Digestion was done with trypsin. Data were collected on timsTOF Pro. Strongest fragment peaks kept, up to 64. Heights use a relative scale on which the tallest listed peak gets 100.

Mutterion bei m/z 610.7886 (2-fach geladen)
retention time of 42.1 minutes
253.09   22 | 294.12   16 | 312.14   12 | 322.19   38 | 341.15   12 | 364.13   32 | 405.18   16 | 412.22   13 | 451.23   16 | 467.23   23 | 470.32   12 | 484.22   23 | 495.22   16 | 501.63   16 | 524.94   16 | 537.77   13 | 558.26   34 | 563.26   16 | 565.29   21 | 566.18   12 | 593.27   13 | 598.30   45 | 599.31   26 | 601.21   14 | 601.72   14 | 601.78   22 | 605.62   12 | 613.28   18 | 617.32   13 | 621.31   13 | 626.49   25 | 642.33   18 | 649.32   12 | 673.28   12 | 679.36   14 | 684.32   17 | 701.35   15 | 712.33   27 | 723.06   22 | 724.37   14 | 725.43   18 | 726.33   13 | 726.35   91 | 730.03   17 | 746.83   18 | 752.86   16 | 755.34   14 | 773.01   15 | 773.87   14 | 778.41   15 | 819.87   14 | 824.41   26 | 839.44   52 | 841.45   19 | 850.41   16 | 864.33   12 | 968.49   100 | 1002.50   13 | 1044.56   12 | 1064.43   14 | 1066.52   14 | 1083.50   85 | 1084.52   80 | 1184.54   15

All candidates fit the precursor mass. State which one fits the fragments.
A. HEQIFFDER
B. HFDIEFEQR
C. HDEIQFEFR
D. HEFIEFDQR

C
In terms of matched b and y ions, the counts are 1 for A, 1 for B, 10 for C and 1 for D.

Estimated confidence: 99%
Peak labels: b2 at 253.09; b5++ at 312.14; y2 at 322.19; b3-H2O at 364.13; QFE internal at 405.18; y3 at 451.23; b4 at 495.22; y4 at 598.30; parent-H2O++ at 601.78; y5 at 726.35; y6 at 839.44; y7 at 968.49; y8 at 1083.50